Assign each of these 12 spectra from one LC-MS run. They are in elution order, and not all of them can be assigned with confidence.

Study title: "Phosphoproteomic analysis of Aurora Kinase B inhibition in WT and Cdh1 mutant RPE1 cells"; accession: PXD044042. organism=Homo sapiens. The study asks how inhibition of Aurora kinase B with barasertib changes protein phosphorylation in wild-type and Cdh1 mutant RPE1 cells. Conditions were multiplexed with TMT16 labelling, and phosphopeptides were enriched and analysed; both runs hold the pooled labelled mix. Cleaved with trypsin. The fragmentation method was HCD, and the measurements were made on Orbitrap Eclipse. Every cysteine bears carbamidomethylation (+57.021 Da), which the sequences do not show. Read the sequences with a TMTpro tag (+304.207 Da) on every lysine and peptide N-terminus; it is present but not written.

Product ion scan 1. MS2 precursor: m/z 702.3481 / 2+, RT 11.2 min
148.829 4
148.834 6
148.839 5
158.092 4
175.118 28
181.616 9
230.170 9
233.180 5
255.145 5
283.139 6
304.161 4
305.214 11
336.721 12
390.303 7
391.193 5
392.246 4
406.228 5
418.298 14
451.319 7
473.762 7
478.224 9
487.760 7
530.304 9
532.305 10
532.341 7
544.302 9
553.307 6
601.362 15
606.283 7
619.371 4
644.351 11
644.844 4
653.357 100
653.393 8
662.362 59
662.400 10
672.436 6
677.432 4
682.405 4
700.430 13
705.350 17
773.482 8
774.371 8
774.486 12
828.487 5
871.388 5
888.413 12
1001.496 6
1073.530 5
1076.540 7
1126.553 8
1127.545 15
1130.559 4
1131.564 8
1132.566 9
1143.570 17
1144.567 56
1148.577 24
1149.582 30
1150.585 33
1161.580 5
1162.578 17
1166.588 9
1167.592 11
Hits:
1) LNS(ph)VQSSER (prob. 0.99)
Peaks accounted for: y1-NH3 = 158.092, y1 = 175.118, y2 = 304.161, whole tag = 305.214, a1 = 390.303, y3 = 391.193, b1 = 418.298, y4 = 478.224, b2 = 532.341, b3-H3PO4 = 601.362, y5 = 606.283, precursor-H3PO4^2 = 653.357, b4-H3PO4 = 700.430, y6 = 705.350, y7-H3PO4 = 774.371, b5-H3PO4 = 828.487, y8-H3PO4 = 888.413

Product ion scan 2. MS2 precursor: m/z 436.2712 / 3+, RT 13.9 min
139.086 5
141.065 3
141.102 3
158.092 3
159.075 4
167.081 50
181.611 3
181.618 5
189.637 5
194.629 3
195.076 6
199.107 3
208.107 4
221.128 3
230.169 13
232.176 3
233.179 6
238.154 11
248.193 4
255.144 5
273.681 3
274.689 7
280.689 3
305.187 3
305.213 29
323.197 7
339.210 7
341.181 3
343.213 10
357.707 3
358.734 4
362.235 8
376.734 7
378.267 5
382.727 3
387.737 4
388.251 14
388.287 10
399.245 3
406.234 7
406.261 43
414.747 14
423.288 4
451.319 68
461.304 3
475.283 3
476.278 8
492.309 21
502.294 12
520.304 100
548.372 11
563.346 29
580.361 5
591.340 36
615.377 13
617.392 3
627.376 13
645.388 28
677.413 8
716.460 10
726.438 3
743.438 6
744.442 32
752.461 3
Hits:
1) TNAVS(-h2o)PK (prob. 0.90)
Peaks accounted for: int S(-h2o)P-CO = 139.086, int S(-h2o)P = 167.081, y2^2 = 274.689, whole tag = 305.213, y4^2 = 358.734, a1 = 378.267, b1 = 406.261, y1 = 451.319, a2 = 492.309, b2-H2O = 502.294, b2 = 520.304, y2 = 548.372, a3 = 563.346, b3 = 591.340, y3 = 617.392, y4 = 716.460

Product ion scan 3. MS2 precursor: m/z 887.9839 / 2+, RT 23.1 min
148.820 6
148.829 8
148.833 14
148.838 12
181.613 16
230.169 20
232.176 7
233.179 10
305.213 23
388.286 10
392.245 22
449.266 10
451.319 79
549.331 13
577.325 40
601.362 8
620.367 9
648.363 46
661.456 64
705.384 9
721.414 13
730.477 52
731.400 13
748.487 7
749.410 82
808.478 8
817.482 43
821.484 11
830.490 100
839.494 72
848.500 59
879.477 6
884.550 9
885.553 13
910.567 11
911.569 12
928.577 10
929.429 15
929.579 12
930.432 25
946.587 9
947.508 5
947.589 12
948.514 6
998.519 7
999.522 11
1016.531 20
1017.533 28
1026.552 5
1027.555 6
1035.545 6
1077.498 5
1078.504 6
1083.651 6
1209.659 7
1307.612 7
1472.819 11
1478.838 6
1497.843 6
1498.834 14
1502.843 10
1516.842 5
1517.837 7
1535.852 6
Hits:
1) SGQATPTS(ph)PIK (prob. 0.95)
Peaks accounted for: whole tag = 305.213, b1 = 392.245, b2 = 449.266, y1 = 451.319, a3 = 549.331, b3 = 577.325, a4 = 620.367, b4 = 648.363, y3 = 661.456, a5 = 721.414, y4-H3PO4 = 730.477, b5-H2O = 731.400, b5 = 749.410, y6-H3PO4 = 928.577, b7 = 947.508, b7 13C = 948.514, b8-H3PO4 = 1016.531, y6 = 1026.552, y6 13C = 1027.555, b10-NH3 = 1307.612

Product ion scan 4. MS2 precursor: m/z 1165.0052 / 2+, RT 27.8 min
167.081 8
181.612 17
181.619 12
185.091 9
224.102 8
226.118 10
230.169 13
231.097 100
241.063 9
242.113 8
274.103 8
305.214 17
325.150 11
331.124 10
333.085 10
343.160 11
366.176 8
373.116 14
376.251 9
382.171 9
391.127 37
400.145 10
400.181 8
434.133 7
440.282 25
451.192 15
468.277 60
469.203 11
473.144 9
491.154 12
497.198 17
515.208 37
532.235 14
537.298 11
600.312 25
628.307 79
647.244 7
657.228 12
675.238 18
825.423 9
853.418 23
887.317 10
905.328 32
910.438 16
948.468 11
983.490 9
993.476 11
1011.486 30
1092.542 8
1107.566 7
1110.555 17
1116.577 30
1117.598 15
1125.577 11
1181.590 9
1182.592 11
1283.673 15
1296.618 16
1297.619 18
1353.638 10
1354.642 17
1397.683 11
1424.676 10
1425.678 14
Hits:
1) YCPQGTVADGAPSGTGDCPD (prob. 0.99)
Peaks accounted for: int PS-H2O = 167.081, int PS = 185.091, int PSG-H2O = 224.102, int PQ = 226.118, y2 = 231.097, int PSG = 242.113, int TGD = 274.103, whole tag = 305.214, int GTGD = 331.124, int GDC = 333.085, int VADG = 343.160, y3-H2O = 373.116, y3 = 391.127, int PSGTG = 400.181, int TGDC = 434.133, a1 = 440.282, b1 = 468.277, int PSGTGD = 515.208, a2 = 600.312, b2 = 628.307, a4 = 825.423, b4 = 853.418, y9-H2O = 887.317, y9 = 905.328, b5 = 910.438, a6 = 983.490, b6-H2O = 993.476, b6 = 1011.486, b7-H2O = 1092.542, b7 = 1110.555, b8 = 1181.590, b8 13C = 1182.592, b9 = 1296.618, b9 13C = 1297.619, b10 = 1353.638, b10 13C = 1354.642, b11 = 1424.676, b11 13C = 1425.678

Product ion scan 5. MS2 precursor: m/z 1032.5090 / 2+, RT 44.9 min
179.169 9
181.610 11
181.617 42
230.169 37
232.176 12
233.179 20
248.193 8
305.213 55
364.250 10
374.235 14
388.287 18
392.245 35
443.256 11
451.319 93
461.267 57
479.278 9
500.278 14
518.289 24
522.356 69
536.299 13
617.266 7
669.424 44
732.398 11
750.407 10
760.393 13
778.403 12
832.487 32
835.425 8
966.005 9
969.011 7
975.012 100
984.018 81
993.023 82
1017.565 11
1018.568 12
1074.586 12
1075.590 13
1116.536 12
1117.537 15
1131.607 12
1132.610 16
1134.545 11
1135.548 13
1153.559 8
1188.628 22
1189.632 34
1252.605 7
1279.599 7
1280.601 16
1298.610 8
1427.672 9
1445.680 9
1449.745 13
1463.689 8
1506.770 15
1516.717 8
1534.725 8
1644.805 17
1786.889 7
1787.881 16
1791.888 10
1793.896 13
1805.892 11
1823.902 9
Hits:
1) SS(ph)GPYGGGGQYFAK (prob. 0.80)
2) S(ph)SGPYGGGGQYFAK (prob. 0.20)
Same sequence; the site is what is uncertain.
Peaks accounted for for the leading candidate: whole tag = 305.213, a1 = 364.250, b1 = 392.245, y1 = 451.319, b2-H3PO4 = 461.267, b3-H3PO4 = 518.289, y2 = 522.356, y3 = 669.424, b5-H3PO4 = 778.403, y4 = 832.487, b6-H3PO4 = 835.425, y6 = 1017.565, y6 13C = 1018.568, y7 = 1074.586, y7 13C = 1075.590, y8 = 1131.607, y8 13C = 1132.610, b10-H3PO4 = 1134.545, b10-H3PO4 13C = 1135.548, y9 = 1188.628

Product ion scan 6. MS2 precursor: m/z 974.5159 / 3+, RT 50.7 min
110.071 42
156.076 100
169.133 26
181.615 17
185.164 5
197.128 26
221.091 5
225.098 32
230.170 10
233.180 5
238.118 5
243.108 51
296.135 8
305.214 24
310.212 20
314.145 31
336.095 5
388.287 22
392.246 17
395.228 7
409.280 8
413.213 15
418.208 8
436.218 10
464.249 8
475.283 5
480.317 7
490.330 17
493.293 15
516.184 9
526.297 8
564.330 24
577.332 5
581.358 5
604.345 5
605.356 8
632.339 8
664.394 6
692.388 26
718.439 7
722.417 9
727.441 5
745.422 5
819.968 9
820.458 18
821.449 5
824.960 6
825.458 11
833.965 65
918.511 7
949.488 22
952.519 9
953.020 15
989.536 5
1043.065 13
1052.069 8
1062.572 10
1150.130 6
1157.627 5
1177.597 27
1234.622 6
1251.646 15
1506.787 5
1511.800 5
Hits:
1) STAQQELDGKPAS(ph)PTPVIVASH (prob. 0.75)
2) STAQQELDGKPASPT(ph)PVIVASH (prob. 0.20)
Same sequence; the site is what is uncertain.
Peaks accounted for for the leading candidate: immonium H = 110.071, y1 = 156.076, int PV-CO = 169.133, int PV = 197.128, y2-H2O = 225.098, y2 = 243.108, y3-H2O = 296.135, whole tag = 305.214, int PVI = 310.212, y3 = 314.145, int PAS(ph) = 336.095, b1 = 392.246, int PTPV = 395.228, int PVIV = 409.280, y4 = 413.213, b2-H2O = 475.283, int PVIVA = 480.317, int GK = 490.330, b2 = 493.293, y5 = 526.297, b3 = 564.330, int DGK = 605.356, a4 = 664.394, b4 = 692.388, int LDGK = 718.439, y7 = 722.417, b10-H2O^2 = 824.960, b10-NH3^2 = 825.458, b10^2 = 833.965, b6 = 949.488, b13-H3PO4^2 = 952.519, b13-H3PO4^2 13C = 953.020, y10-H3PO4 = 989.536, b7 = 1062.572, y12-H3PO4 = 1157.627, b8 = 1177.597, b9 = 1234.622

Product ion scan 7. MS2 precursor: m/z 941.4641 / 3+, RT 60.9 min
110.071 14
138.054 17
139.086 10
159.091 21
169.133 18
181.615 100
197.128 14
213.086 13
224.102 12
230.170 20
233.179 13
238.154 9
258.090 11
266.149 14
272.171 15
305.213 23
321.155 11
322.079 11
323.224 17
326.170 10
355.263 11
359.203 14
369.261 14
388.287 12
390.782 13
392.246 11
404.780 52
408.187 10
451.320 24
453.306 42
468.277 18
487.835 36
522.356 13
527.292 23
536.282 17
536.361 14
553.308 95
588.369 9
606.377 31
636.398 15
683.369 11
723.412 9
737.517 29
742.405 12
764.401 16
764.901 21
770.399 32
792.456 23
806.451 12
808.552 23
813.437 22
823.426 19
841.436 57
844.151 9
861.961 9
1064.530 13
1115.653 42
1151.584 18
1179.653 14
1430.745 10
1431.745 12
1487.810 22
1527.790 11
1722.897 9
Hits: unidentified

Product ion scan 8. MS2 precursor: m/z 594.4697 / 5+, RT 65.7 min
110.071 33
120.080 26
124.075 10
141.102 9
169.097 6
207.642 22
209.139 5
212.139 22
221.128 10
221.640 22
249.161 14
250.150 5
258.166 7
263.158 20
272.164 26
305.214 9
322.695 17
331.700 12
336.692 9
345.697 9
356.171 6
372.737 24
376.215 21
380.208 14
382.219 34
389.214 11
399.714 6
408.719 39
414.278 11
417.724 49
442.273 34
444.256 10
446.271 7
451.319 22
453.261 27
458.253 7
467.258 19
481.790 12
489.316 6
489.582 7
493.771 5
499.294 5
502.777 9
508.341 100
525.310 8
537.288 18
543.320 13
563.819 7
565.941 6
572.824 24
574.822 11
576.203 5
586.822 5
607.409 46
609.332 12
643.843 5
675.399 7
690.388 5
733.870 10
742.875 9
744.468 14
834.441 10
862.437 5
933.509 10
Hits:
1) HTFSGVAS(ph)VESS(ph)S(ph)GEAFHVGK (prob. 0.55)
2) HTFSGVAS(ph)VES(ph)SS(ph)GEAFHVGK (prob. 0.35)
3) HTFSGVAS(ph)VES(ph)S(ph)SGEAFHVGK (prob. 0.05)
Same sequence; the site is what is uncertain.
Peaks accounted for for the leading candidate: immonium H = 110.071, immonium F = 120.080, b1^2 = 221.640, b2-H2O^2 = 263.158, b2^2 = 272.164, whole tag = 305.214, b3-H2O^2 = 336.692, b3^2 = 345.697, int AFH = 356.171, y4^2 = 372.737, b4-H2O^2 = 380.208, b4^2 = 389.214, b5-H2O^2 = 408.719, a1 = 414.278, b5^2 = 417.724, b1 = 442.273, y5^2 = 446.271, y1 = 451.319, b6-H2O^2 = 458.253, b6^2 = 467.258, y6^2 = 481.790, b7-H2O^2 = 493.771, b7^2 = 502.777, y2 = 508.341, b2-H2O = 525.310, b8-H3PO4^2 = 537.288, b2 = 543.320, y8^2 = 574.822, b9-H3PO4^2 = 586.822, y3 = 607.409, y9-H3PO4^2 = 609.332, b3 = 690.388, y4 = 744.468, b5 = 834.441, b6 = 933.509

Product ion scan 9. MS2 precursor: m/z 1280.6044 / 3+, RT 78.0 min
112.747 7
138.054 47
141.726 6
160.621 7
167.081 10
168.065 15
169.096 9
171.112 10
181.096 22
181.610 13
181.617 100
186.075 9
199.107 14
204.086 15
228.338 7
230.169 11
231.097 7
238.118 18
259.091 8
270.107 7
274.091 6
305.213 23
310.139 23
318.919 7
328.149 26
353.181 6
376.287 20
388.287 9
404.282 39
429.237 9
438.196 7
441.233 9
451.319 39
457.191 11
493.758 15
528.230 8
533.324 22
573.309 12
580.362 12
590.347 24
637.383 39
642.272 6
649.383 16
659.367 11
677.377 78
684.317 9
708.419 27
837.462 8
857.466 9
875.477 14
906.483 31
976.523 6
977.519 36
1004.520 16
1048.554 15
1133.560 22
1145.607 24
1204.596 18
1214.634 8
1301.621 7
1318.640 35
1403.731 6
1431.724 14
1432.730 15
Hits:
1) VEGSPTEEANLPTELQDNSLS(ph)PAAS(ph)EAGEK as its M+1 isotope (prob. 0.75)
2) VEGSPTEEANLPTELQDNS(ph)LSPAAS(ph)EAGEK as its M+1 isotope (prob. 0.15)
3) VEGSPTEEANLPT(ph)ELQDNSLSPAAS(ph)EAGEK as its M+1 isotope (prob. 0.05)
Same sequence; the site is what is uncertain.
Peaks accounted for for the leading candidate: int PA = 169.096, int PT-CO = 171.112, int PT-H2O = 181.096, int PT = 199.107, int TE = 231.097, int EE = 259.091, whole tag = 305.213, int PTE-H2O = 310.139, int PTE = 328.149, a1 = 376.287, b1 = 404.282, int LPTE = 441.233, y1 = 451.319, int PTEE = 457.191, int PTEEA = 528.230, b2 = 533.324, y9-H3PO4^2 = 573.309, y2 = 580.362, b3 = 590.347, y3 = 637.383, int PTEEAN = 642.272, a4 = 649.383, b4-H2O = 659.367, b4 = 677.377, int PTELQD = 684.317, y4 = 708.419, y5 = 837.462, b6-H2O = 857.466, b6 = 875.477, y6-H3PO4 = 906.483, a7 = 976.523, y7-H3PO4 = 977.519, b7 = 1004.520, y8-H3PO4 = 1048.554, b8 = 1133.560, y9-H3PO4 = 1145.607, b9 = 1204.596, b10-NH3 = 1301.621, b10 = 1318.640, a11 = 1403.731, b11 = 1431.724, b11 13C = 1432.730

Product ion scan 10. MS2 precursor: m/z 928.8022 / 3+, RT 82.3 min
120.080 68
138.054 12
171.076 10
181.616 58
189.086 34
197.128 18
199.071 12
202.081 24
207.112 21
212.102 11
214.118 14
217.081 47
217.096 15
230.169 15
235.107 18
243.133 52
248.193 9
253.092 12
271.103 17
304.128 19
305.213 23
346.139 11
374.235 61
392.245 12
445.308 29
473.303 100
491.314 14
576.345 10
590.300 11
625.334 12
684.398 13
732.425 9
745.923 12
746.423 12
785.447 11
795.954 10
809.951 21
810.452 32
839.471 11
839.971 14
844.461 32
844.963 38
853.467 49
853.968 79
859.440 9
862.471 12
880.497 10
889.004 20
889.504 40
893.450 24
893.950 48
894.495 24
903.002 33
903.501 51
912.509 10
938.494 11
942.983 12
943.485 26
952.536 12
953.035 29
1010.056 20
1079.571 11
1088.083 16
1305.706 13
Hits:
1) SVPNT(ph)PLRPNQQSVVNSSFSEL (prob. 0.80)
2) S(ph)VPNTPLRPNQQSVVNSSFSEL (prob. 0.05)
Same sequence; the site is what is uncertain.
Peaks accounted for for the leading candidate: immonium F = 120.080, y2-H2O = 243.133, whole tag = 305.213, b1 = 392.245, b2-H2O = 473.303, b2 = 491.314, b8-H3PO4^2 = 576.345, b8^2 = 625.334, b4-H2O = 684.398, b11-H3PO4^2 = 745.923, b11-H3PO4^2 13C = 746.423, b5-H3PO4 = 785.447, b12-H3PO4^2 = 809.951, b12-H3PO4^2 13C = 810.452, b13-H3PO4^2 = 853.467, b13-H3PO4^2 13C = 853.968, b13-H2O^2 = 893.450, b13-NH3^2 = 893.950, b14-H3PO4^2 = 903.002, b14-H3PO4^2 13C = 903.501, b14-H2O^2 = 942.983, b14-NH3^2 = 943.485, b15-H3PO4^2 = 952.536

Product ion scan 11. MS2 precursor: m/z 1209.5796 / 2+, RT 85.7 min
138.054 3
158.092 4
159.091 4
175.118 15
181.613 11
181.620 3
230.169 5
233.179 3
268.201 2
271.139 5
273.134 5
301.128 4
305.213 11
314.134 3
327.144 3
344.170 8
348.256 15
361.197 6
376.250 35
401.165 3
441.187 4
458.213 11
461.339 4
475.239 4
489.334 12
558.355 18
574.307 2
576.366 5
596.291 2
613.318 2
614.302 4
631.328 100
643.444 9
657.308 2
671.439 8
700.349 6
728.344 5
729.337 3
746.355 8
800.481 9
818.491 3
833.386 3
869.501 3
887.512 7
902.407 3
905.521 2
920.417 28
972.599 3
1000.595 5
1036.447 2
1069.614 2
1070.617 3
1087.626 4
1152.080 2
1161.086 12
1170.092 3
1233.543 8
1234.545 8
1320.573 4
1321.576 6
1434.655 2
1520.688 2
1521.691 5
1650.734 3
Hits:
1) ALSIESLS(ph)PTDSSN(deam)GVNWR (prob. 0.90)
Peaks accounted for: y1-NH3 = 158.092, immonium W = 159.091, y1 = 175.118, int GVN = 271.139, int NW-CO = 273.134, int NW = 301.128, whole tag = 305.213, int PTD = 314.134, y2-NH3 = 344.170, a1 = 348.256, y2 = 361.197, b1 = 376.250, int PTDS = 401.165, y3-NH3 = 458.213, a2 = 461.339, y3 = 475.239, b2 = 489.334, b3-H2O = 558.355, y4 = 574.307, b3 = 576.366, y5-NH3 = 614.302, y5 = 631.328, b4-H2O = 671.439, y6 = 746.355, b5-H2O = 800.481, b5 = 818.491, y7 = 833.386, b6-H2O = 887.512, y8-H2O = 902.407, b6 = 905.521, y8 = 920.417, b7-H2O = 1000.595, b8-H3PO4 = 1087.626, y11 = 1233.543, y11 13C = 1234.545

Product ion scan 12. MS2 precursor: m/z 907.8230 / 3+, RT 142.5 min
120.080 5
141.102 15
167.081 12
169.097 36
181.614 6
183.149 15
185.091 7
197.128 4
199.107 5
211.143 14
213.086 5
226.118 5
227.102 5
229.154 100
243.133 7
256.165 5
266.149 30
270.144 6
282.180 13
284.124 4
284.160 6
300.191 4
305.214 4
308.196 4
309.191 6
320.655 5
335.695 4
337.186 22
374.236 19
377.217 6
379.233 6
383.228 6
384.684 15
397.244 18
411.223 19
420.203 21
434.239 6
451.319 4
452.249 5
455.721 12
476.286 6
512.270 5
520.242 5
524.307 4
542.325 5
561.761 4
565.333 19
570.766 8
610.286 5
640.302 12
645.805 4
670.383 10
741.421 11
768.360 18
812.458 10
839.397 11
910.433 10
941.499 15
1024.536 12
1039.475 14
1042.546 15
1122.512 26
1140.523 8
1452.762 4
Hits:
1) S(ph)PAQAAETPALELPLPSVPAPAPL (prob. 0.90)
Peaks accounted for: int PA-CO = 141.102, int PS-H2O = 167.081, int PA = 169.097, int PS = 185.091, int VP = 197.128, int TP = 199.107, y2-H2O = 211.143, y2 = 229.154, int LE = 243.133, int PAP = 266.149, int TPA = 270.144, y3-H2O = 282.180, int PSV = 284.160, y3 = 300.191, whole tag = 305.214, int PLP = 308.196, int PAPA = 337.186, y4-H2O = 379.233, int TPAL = 383.228, y4 = 397.244, int PALE = 411.223, int PAPAP = 434.239, int PSVPA = 452.249, int PALEL = 524.307, b3-H3PO4 = 542.325, y6 = 565.333, b3 = 640.302, b4-H3PO4 = 670.383, b5-H3PO4 = 741.421, b4 = 768.360, b6-H3PO4 = 812.458, b5 = 839.397, b6 = 910.433, b7-H3PO4 = 941.499, b7 = 1039.475, b8-H3PO4 = 1042.546, b8-H2O = 1122.512, b8 = 1140.523, b12-H3PO4 = 1452.762